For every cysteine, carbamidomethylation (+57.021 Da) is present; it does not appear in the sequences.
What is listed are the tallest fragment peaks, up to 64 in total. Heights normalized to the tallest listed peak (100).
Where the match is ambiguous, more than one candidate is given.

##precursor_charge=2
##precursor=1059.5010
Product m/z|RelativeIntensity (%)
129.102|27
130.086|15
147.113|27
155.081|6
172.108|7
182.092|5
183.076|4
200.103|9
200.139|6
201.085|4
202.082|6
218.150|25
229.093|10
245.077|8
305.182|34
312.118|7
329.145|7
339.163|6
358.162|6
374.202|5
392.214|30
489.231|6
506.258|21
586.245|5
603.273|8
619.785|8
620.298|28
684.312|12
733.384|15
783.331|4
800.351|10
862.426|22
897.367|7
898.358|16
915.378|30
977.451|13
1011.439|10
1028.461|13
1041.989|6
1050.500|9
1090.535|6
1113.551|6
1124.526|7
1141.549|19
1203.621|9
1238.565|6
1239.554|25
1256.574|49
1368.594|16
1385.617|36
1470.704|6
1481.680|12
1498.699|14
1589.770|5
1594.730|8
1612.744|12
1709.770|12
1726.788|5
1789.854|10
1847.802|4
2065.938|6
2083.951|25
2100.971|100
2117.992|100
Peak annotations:
147.113 → y1
218.150 → y2
305.182 → y3
392.214 → y4
506.258 → y5
620.298 → y6
733.384 → y7
862.426 → y8
977.451 → y9
489.231 → y9^2+
1090.535 → y10
1203.621 → y11
1589.770 → y14
1789.854 → y16
200.103 → b2
329.145 → b3
800.351 → b7
915.378 → b8
1028.461 → b9
1141.549 → b10
1256.574 → b11
1385.617 → b12
1498.699 → b13
1612.744 → b14
1726.788 → b15
129.102 → y1-H2O
130.086 → y1-NH3
200.139 → y2-H2O
374.202 → y4-H2O
603.273 → y6-NH3
182.092 → b2-H2O
183.076 → b2-NH3
312.118 → b3-NH3
783.331 → b7-NH3
897.367 → b8-H2O
898.358 → b8-NH3
1011.439 → b9-NH3
1124.526 → b10-NH3
1238.565 → b11-H2O
1239.554 → b11-NH3
619.785 → b11-H2O^2+
1368.594 → b12-NH3
684.312 → b12-H2O^2+
1481.680 → b13-NH3
1594.730 → b14-H2O
1709.770 → b15-NH3
172.108 → a2
1113.551 → a10
1470.704 → a13
1050.500 → precursor-H2O^2+
2117.992 → precursor
201.085 → internal AE
202.082 → internal NS
229.093 → internal NN
245.077 → internal DE
358.162 → internal LDE
First choice: QAEAERDDLLDELNNSSAK
Chance of being right: 99%
PTMs: none
Error: +0.1 ppm
Bonds covered: 15 of 18
Residues whose order the peaks leave open: Q1-A2, A4-E5, R6-D7

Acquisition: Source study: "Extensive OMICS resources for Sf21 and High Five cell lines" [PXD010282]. The study covers Spodoptera frugiperda and Trichoplusia ni. Conditions of this sample: strain: Sf21; material: cells; extract: tryptic peptides, high pH reversed-phase prefractionated; method: MaxQuant Andromeda peak list, HCD FTMS. Proteolysis was carried out with trypsin. Fragment peaks have been charge-reduced to 1+ wherever their charge could be determined.